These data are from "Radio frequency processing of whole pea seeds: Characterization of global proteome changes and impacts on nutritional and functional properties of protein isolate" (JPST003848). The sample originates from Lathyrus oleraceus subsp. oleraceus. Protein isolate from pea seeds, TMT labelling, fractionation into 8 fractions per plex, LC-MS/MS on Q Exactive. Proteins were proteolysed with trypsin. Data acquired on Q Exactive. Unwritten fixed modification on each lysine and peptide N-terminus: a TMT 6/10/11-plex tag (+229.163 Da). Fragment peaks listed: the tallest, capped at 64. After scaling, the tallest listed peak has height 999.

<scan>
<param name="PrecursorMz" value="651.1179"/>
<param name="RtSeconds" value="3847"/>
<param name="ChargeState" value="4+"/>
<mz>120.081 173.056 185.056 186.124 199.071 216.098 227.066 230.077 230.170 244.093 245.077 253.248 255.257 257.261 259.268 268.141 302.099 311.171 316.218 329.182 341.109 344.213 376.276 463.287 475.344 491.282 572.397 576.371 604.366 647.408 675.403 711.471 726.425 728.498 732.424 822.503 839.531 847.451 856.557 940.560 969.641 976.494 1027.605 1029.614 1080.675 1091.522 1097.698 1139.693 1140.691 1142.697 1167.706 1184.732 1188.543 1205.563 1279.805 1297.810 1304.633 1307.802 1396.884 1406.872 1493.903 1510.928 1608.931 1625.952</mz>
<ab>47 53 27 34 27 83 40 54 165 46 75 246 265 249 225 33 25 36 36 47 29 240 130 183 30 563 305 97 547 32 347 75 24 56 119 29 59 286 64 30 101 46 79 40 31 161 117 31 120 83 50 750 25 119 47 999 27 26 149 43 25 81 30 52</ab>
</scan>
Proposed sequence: NFLAGDEDNVISQIQRPVK, 99%
Mods: only the fixed ones | Molecular formula: C109[13C]8H191N29[15N]2O35 | Calculated monoisotopic mass: 2600.4328 Da | Error: +3.7 ppm | Intensity explained: 80% | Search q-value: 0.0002 | Observed mass: 2600.442 Da | Residues the ladder does not order: none
Assignments:
Imm-F	120.08
internal GD	173.06
internal SQ	216.10
internal DE-H2O	227.07
internal DN	230.08
cleaved tag	230.17
internal AGD	244.09
internal DE	245.08
internal GDE	302.10
internal ISQ-H2O	311.17
a1	316.22
internal ISQ	329.18
b1	344.21
y1	376.28
a2	463.29
y2	475.34
b2	491.28
y3	572.40
a3	576.37
b3	604.37
a4	647.41
b4	675.40
y4-NH3	711.47
y4	728.50
b5	732.42
y5-NH3	839.53
b6	847.45
y5	856.56
y6	969.64
b7	976.49
y7-NH3	1080.68
b8	1091.52
y7	1097.70
y8-NH3	1167.71
y8	1184.73
b9-NH3	1188.54
b9	1205.56
y9-H2O	1279.81
y9	1297.81
b10	1304.63
y10	1396.88
y11-NH3	1493.90
y11	1510.93
y12-NH3	1608.93
y12	1625.95